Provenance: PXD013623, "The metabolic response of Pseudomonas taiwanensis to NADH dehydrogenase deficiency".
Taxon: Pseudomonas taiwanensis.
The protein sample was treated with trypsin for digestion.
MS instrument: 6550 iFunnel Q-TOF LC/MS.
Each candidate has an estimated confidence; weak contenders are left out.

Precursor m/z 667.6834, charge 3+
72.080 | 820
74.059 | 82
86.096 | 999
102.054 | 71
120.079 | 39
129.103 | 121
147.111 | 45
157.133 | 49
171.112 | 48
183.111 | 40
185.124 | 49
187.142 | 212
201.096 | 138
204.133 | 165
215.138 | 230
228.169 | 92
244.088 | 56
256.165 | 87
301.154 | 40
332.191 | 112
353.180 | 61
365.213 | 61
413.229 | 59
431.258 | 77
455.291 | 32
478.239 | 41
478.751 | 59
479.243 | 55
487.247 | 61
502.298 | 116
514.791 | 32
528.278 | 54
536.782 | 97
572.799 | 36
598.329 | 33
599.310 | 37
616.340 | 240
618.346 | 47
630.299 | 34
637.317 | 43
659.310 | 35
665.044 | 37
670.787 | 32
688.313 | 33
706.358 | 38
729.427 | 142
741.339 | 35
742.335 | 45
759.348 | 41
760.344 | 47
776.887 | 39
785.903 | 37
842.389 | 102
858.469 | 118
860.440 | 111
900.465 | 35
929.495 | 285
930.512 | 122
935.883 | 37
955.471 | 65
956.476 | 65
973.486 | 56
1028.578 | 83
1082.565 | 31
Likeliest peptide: TLTENEATIVAELNAVQGK 0.99
Molecular formula: C85H145N23O32
Calculated mass: 2000.0426 Da
Matched intensity: 70%
Backbone bonds with an ion: 13 of 18
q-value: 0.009
Stretches of unproven order: T1-L2, T3-E6, T8-I9
Fragment matches:
72.080 | 820 "immonium V"
74.059 | 82 "y1^2"
86.096 | 999 "immonium L/I"
102.054 | 71 "immonium E"
120.079 | 39 "unknown"
129.103 | 121 "y1-H2O"
147.111 | 45 "y1"
157.133 | 49 "unknown"
171.112 | 48 "int(VA)"
183.111 | 40 "unknown"
185.124 | 49 "unknown"
187.142 | 212 "a2"
201.096 | 138 "unknown"
204.133 | 165 "y2"
215.138 | 230 "b2"
228.169 | 92 "unknown"
244.088 | 56 "unknown"
256.165 | 87 "unknown"
301.154 | 40 "unknown"
332.191 | 112 "y3"
353.180 | 61 "unknown"
365.213 | 61 "y7^2"
413.229 | 59 "unknown"
431.258 | 77 "y4"
455.291 | 32 "unknown"
478.239 | 41 "unknown"
478.751 | 59 "unknown"
479.243 | 55 "unknown"
487.247 | 61 "unknown"
502.298 | 116 "y5"
514.791 | 32 "y10^2"
528.278 | 54 "unknown"
536.782 | 97 "unknown"
572.799 | 36 "unknown"
598.329 | 33 "unknown"
599.310 | 37 "y6-NH3"
616.340 | 240 "y6"
618.346 | 47 "unknown"
630.299 | 34 "unknown"
637.317 | 43 "unknown"
659.310 | 35 "unknown"
665.044 | 37 "unknown"
670.787 | 32 "unknown"
688.313 | 33 "b6"
706.358 | 38 "unknown"
729.427 | 142 "y7"
741.339 | 35 "b7-H2O"
742.335 | 45 "b7-NH3"
759.348 | 41 "b7"
760.344 | 47 "unknown"
776.887 | 39 "unknown"
785.903 | 37 "unknown"
842.389 | 102 "b8-H2O"
858.469 | 118 "y8"
860.440 | 111 "unknown"
900.465 | 35 "unknown"
929.495 | 285 "y9"
930.512 | 122 "unknown"
935.883 | 37 "unknown"
955.471 | 65 "b9-H2O"
956.476 | 65 "b9-NH3"
973.486 | 56 "b9"
1028.578 | 83 "y10"
1082.565 | 31 "unknown"